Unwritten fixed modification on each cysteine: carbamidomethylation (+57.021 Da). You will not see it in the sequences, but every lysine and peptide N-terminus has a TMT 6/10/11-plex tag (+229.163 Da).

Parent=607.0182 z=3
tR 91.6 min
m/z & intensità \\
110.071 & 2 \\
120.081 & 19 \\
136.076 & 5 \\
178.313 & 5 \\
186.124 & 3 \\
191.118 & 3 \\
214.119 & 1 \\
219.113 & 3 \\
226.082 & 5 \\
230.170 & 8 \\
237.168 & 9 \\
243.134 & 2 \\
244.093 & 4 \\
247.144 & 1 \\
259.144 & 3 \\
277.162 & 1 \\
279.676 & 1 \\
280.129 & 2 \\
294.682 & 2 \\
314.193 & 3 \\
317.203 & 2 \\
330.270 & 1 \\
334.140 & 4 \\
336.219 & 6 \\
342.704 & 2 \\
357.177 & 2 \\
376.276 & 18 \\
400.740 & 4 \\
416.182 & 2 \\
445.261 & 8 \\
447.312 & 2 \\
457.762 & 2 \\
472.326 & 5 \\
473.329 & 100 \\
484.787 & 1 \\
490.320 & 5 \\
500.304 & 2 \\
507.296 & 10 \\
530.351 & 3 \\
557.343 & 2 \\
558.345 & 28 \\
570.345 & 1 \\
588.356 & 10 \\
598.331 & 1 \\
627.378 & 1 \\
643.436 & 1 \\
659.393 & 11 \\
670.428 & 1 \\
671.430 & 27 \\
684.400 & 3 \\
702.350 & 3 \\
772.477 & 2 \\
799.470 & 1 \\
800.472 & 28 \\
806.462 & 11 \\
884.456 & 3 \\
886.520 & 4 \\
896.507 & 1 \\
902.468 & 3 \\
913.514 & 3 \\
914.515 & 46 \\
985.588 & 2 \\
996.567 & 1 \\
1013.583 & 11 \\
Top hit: SQLLENVFADPK - 99%
Modifications: only the fixed ones; Calculated monoisotopic mass: 1818.0293 Da; Matched intensity: 82%; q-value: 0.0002; Observed mass: 1818.033 Da
Marked peaks:
376.276,y1
473.329,y2
237.168,y2++
588.356,y3
294.682,y3++
659.393,y4
806.462,y5
317.203,b1
445.261,b2
558.345,b3
671.430,b4
800.472,b5
914.515,b6
1013.583,b7
570.345,y3-H2O
896.507,b6-H2O
996.567,b7-NH3
530.351,a3
643.436,a4
772.477,a5
886.520,a6
985.588,a7
186.124,internal NV-CO
191.118,internal FA-CO
214.119,internal NV
219.113,internal FA
226.082,internal EN-H2O
243.134,internal LE
244.093,internal EN
247.144,internal VF
334.140,internal FAD
357.177,internal LEN
120.081,imm. F
230.170,intact tag

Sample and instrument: The biological material was derived from Arabidopsis thaliana. Experimental condition: strain: Col-4; material: seedlings; genotype: wild type; medium: half-strength Murashige and Skoog, 1% sucrose, agar; fraction: 5. Protease: trypsin. Mass spectrometer: Orbitrap Fusion Lumos. Fragmentation method: HCD.